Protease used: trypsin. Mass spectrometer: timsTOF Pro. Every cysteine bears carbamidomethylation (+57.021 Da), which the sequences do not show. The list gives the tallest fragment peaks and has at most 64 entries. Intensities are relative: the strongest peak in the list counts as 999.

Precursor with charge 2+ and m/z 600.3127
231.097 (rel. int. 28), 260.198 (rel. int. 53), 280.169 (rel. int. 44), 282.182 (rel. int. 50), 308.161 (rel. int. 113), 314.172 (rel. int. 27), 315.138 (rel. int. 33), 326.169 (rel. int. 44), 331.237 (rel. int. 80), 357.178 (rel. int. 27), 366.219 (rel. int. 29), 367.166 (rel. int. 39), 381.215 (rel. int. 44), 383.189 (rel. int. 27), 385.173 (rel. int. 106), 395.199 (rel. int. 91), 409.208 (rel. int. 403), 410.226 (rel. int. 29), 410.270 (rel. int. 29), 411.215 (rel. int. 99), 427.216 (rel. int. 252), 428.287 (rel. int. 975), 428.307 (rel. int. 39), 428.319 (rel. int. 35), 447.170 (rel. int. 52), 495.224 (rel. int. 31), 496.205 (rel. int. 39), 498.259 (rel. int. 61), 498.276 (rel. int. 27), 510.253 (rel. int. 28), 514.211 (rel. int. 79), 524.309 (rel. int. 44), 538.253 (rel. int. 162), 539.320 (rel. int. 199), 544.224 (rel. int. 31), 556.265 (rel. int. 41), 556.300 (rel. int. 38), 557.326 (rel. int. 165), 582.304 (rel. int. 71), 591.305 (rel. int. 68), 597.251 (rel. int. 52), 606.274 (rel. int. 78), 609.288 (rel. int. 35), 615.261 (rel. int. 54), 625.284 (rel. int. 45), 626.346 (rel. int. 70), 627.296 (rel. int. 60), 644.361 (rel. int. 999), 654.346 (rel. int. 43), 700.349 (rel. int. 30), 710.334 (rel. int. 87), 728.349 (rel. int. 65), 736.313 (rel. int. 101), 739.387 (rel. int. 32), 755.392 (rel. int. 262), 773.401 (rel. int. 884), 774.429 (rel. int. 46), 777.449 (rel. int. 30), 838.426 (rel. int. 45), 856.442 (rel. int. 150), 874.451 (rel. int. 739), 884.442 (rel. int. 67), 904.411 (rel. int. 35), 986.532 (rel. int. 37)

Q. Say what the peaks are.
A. 260.198 (y2), 331.237 (y3), 428.287 (y4), 557.326 (y5), 644.361 (y6), 773.401 (y7), 874.451 (y8), 326.169 (b3), 427.216 (b4), 556.265 (b5), 539.320 (y5-H2O), 626.346 (y6-H2O), 314.172 (y6-NH3++), 755.392 (y7-H2O), 856.442 (y8-H2O), 308.161 (b3-H2O), 409.208 (b4-H2O), 538.253 (b5-H2O), 625.284 (b6-H2O), 591.305 (precursor-H2O++), 231.097 (int(TE)), 282.182 (int(PAI)), 385.173 (int(SEPA)), 447.170 (int(TESE))

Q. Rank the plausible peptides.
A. (pyro)-QTLTESEPAIK
Probability: 99%

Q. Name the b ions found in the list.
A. b3, b4 and b5.